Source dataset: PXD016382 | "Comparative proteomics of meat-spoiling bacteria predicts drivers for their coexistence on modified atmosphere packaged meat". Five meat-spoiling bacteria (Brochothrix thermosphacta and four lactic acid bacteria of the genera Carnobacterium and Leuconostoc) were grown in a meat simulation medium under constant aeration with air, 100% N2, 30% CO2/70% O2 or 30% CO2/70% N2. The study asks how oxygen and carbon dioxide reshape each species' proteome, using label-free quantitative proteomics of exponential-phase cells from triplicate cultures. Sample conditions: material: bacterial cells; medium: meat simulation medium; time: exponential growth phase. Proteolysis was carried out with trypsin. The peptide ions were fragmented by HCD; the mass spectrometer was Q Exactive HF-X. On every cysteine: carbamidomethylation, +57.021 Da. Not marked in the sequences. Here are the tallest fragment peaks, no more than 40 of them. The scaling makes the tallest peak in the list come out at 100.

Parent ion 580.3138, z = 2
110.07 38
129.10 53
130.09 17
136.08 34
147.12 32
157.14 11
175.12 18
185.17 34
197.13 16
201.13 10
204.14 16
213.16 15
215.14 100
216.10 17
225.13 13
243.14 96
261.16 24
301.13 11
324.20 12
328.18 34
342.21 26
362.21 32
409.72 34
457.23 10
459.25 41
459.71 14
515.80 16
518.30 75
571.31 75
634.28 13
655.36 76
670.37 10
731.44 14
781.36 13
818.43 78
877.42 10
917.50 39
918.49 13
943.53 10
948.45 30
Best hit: ELVYHGVTGGK, probable
Modified residues: none | Formula: C52H82N14O16 | Theoretical neutral mass: 1158.6033 Da | Mass error: +8.4 ppm | Matched intensity: 86% | Bonds covered: 9 of 10 | Observed mass: 1158.613 Da
Assignments:
110.07 imm(H)
129.10 y1-H2O
130.09 y1-NH3
136.08 imm(Y)
147.12 y1
185.17 int. LV-CO
201.13 int. VT
204.14 y2
213.16 int. LV
215.14 a2
216.10 int. TGG
225.13 b2-H2O
243.14 b2
261.16 y3
301.13 int. YH
324.20 b3-H2O
328.18 y7^2+
342.21 b3
362.21 y4
409.72 y8^2+
457.23 int. VYHG
459.25 y9^2+
515.80 y10^2+
518.30 y6
571.31 parent-H2O^2+
655.36 y7
818.43 y8
917.50 y9